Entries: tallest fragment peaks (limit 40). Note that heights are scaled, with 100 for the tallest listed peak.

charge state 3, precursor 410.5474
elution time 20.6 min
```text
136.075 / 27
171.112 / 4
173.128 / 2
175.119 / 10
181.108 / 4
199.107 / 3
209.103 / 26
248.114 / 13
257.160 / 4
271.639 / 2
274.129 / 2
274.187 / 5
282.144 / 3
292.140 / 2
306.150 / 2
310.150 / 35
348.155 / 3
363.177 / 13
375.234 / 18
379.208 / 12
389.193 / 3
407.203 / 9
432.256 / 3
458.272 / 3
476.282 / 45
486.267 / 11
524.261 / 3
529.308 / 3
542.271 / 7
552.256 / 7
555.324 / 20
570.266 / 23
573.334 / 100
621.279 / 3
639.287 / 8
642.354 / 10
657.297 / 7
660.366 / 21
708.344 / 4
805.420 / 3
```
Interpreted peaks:
y1 +R	175.12
y2 +V	274.19
y3 +T	375.23
y4 +T	476.28
y5 +P	573.33
y6 +S	660.37
b2 +HA	209.10
b3 +T	310.15
b4 +P	407.20
b5 +Y	570.27
b6 +S	657.30
y2-NH3	257.16
y4-H2O	458.27
y5-H2O	555.32
y6-H2O	642.35
y7-H2O	805.42
b3-H2O	292.14
b4-H2O	389.19
b5-H2O	552.26
b6-H2O	639.29
a2	181.11
a4	379.21
a5	542.27
internal TP-CO	171.11
internal TP	199.11
internal PYS	348.16
imm(Y)	136.08
Sequence: HATPYSPTTVR
Match confidence: 99%
Modifications: none
Elemental formula: C54H84N16O17
Monoisotopic mass: 1228.6200 Da
Precursor error: +0.3 ppm
Intensity explained: 87%
Cleavages seen: 9 of 10
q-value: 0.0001
Order not shown by the fragments: H1-A2

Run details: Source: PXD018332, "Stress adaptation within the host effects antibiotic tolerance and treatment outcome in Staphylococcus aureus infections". Organism of origin: Staphylococcus aureus. Experimental condition: extract: insoluble protein fraction, trypsin digest. Proteins were subjected to digestion with trypsin. The measurements were made on Q Exactive.